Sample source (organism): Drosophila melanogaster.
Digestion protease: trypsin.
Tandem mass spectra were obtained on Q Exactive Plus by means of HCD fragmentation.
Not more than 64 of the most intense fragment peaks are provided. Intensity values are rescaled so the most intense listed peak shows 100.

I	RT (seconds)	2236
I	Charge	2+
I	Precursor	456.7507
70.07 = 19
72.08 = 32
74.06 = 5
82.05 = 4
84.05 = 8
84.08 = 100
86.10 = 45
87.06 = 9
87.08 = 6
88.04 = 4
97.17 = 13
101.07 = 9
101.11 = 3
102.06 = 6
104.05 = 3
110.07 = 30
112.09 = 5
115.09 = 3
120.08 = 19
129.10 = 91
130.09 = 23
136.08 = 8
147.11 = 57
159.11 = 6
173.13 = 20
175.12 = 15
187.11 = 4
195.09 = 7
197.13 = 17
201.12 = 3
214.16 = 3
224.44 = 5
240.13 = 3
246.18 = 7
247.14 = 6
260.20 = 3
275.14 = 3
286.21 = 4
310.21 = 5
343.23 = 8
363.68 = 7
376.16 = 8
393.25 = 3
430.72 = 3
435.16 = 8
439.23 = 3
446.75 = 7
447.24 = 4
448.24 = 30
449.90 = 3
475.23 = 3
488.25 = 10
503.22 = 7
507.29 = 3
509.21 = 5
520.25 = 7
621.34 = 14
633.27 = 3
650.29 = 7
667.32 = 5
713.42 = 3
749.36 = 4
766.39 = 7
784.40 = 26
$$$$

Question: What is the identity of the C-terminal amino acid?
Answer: Residue: lysine (K).

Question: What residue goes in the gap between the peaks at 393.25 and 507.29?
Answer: The gap is 114.04, which matches asparagine (N), residue mass 114.04.

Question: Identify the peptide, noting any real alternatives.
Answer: KYNNFVK
Certainty: 0.99
Next best: none

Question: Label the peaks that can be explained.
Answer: 84.08 imm(K-17), 129.10 y1-18, 147.11 y1, 72.08 imm(V), 448.24 precursor-17^2, 784.40 y6, 130.09 y1-17, 120.08 imm(F), 621.34 y5, 87.06 imm(N), 136.08 imm(Y), 376.16 NNF internal, 520.25 b4, 246.18 y2, 650.29 b5-17, 503.22 b4-17, 766.39 b6, 667.32 b5, 749.36 b6-17, 101.11 a1, 393.25 y3, 507.29 y4, 475.23 NNFV internal, 275.14 b2-17

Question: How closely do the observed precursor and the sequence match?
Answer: The computed m/z is 456.7505; the error is therefore +0.4 ppm.